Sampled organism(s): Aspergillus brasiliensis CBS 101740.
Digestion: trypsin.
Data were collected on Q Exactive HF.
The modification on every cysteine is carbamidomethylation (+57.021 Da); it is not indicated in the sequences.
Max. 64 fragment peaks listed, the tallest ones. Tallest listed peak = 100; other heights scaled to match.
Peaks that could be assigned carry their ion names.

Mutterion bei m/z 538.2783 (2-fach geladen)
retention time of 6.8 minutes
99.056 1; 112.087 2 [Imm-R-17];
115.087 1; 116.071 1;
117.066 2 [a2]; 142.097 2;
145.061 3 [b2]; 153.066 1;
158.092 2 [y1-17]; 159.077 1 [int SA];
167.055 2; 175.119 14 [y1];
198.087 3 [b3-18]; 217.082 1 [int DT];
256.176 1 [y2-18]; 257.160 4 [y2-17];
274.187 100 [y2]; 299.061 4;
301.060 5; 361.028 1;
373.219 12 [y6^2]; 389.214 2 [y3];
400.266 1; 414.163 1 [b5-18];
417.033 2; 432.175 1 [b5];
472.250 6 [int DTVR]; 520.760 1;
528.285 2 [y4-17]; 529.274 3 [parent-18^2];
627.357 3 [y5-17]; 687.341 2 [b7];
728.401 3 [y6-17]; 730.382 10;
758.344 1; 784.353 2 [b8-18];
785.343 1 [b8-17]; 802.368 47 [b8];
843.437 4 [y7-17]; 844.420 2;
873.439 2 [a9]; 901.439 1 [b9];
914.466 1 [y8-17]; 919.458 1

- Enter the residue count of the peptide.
  Length: 10 residues.

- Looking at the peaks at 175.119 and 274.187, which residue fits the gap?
  Delta = 99.068; match: valine (V) (residue mass 99.068).

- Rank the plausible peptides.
  GSADTVRDVR [firm]

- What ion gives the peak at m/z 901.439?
  For m/z 901.439, the assignment is b9: the first 9 residues (GSADTVRDV), charge 1+.